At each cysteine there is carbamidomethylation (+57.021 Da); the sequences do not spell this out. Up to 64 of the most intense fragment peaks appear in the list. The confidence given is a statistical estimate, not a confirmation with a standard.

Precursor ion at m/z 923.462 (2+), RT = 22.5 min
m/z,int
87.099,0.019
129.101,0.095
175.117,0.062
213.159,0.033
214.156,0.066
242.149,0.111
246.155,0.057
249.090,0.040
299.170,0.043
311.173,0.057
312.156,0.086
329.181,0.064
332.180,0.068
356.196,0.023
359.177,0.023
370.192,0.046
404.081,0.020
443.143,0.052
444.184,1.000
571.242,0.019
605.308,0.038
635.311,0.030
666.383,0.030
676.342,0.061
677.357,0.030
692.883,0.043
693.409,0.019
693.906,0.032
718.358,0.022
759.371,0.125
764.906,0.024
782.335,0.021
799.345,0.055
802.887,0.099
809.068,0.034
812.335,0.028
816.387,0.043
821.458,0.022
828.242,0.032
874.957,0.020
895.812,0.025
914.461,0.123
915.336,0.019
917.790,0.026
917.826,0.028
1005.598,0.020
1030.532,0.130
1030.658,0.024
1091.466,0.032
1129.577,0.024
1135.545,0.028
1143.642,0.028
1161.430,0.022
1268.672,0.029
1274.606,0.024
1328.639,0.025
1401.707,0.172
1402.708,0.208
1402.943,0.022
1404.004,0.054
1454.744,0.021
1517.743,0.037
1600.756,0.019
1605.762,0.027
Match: QISPFNEPTGVAVMEAR
Match probability: 90%
Chemical formula: C80H128N22O26S; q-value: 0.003; Measured neutral mass: 1844.909 Da
Peak identities:
175.117	y1
214.156	a2
242.149	b2
246.155	y2
311.173	b3-H2O
312.156	b3-NH3
329.181	b3
605.308	y5
676.342	y6
759.371	y14^2
802.887	y15^2
816.387	b7
914.461	parent-H2O^2
1030.532	y10
1517.743	y14
1600.756	b15

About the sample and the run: Cleavage enzyme: trypsin. Fragmentation method: CID.